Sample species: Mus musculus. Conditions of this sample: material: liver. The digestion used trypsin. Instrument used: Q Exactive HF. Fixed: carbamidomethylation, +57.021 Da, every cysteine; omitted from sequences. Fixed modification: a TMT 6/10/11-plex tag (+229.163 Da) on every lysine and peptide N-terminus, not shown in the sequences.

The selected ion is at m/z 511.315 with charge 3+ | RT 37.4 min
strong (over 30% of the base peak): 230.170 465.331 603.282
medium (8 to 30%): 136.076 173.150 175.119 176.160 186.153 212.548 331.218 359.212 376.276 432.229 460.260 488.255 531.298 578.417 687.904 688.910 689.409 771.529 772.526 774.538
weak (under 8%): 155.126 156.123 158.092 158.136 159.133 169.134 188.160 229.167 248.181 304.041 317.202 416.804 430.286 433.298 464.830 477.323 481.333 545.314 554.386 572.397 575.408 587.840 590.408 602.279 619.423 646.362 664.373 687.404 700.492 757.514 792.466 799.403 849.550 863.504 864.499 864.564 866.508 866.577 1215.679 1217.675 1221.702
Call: EEDPVKK (firm)
Mods: only the fixed ones
Backbone bonds with an ion: 6 of 6
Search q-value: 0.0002
Protein: Heterogeneous nuclear ribonucleoprotein A/B (Hnrnpab, Q99020)
Residues: 209-215
Organism: Mus musculus
Peak identities:
230.170 whole tag
331.218 a1
359.212 b1
376.276 y1
416.804 y3++
460.260 a2
465.331 y4++
488.255 b2
554.386 int(PVK)
603.282 b3
799.403 b5